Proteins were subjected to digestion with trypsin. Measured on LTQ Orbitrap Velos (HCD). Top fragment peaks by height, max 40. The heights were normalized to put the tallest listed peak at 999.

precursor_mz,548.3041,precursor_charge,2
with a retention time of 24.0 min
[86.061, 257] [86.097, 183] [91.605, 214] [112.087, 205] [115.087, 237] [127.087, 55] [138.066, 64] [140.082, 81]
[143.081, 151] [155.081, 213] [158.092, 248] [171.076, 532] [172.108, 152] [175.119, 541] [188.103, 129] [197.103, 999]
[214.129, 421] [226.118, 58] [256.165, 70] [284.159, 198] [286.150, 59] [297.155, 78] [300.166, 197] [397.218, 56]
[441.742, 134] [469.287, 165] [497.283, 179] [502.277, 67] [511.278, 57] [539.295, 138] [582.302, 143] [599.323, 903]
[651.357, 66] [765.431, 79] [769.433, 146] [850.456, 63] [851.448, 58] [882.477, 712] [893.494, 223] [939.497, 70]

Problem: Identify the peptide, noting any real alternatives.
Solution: GRP[Oxidation]GLPGAAGAR 0.90

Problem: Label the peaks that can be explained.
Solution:
- 175.12: y1
- 502.28: y6
- 599.32: y7
- 300.17: y7++
- 769.43: y9
- 882.48: y10
- 441.74: y10++
- 214.13: b2
- 497.28: b5
- 651.36: b7
- 397.22: b9++
- 850.46: b10
- 158.09: y1-NH3
- 286.15: y3-NH3
- 582.30: y7-NH3
- 511.28: y11-NH3++
- 197.10: b2-NH3
- 469.29: a5
- 539.30: prec-H2O++
- 115.09: int AA-CO
- 127.09: int PG-CO
- 143.08: int AA
- 155.08: int PG
- 171.08: int P[Oxidation]G
- 226.12: int PGA
- 284.16: int P[Oxidation]GL
- 297.16: int PGAA
- 86.10: Imm-L/I
- 112.09: Imm-R-NH3

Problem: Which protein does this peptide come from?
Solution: Collagen alpha-1(III) chain (COL3A1, P02461), residues 309 to 320.

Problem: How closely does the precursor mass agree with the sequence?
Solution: The error is -0.8 ppm, given a calculated m/z of 548.3045.

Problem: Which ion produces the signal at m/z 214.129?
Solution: You are looking at b2 at m/z 214.129, which corresponds to the first 2 residues (GR), charge 1+.

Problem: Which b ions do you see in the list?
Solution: b2, b5, b7, b9 and b10.